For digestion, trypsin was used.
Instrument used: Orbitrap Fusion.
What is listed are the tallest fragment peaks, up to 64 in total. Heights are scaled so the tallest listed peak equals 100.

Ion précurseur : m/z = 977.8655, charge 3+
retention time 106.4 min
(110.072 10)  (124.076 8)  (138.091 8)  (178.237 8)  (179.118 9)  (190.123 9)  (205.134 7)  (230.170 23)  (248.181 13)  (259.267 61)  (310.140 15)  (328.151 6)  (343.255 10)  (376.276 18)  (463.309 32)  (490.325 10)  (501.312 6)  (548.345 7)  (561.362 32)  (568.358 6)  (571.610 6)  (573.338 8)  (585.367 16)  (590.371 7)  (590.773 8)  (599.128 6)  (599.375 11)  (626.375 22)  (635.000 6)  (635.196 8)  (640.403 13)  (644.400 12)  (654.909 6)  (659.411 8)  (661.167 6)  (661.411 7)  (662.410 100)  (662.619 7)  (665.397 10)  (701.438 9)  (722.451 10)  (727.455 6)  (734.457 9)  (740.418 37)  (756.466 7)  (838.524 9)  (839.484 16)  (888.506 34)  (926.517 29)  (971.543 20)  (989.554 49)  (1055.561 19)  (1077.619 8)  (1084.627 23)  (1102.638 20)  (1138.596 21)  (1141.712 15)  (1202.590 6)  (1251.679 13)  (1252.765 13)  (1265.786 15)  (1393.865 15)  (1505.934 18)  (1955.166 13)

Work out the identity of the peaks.
376.276 -> y1, 463.309 -> y2, 626.375 -> y3, 740.418 -> y4, 839.484 -> y5, 926.517 -> y6, 1055.561 -> y7, 1202.590 -> y8, 343.255 -> b1, 490.325 -> b2, 561.362 -> b3, 662.410 -> b4, 888.506 -> b6, 989.554 -> b7, 1102.638 -> b8, 1138.596 -> y8-CH4SO, 1251.679 -> y9-CH4SO, 644.400 -> b4-H2O, 971.543 -> b7-H2O, 1084.627 -> b8-H2O, 310.140 -> internal TPE-H2O, 328.151 -> internal TPE, 230.170 -> cleaved tag

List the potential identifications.
(tmt)-IFATPETLTGSLGVIM(ox)ESVNYSK(tmt)
Conf.: 0.99
Not ruled out: -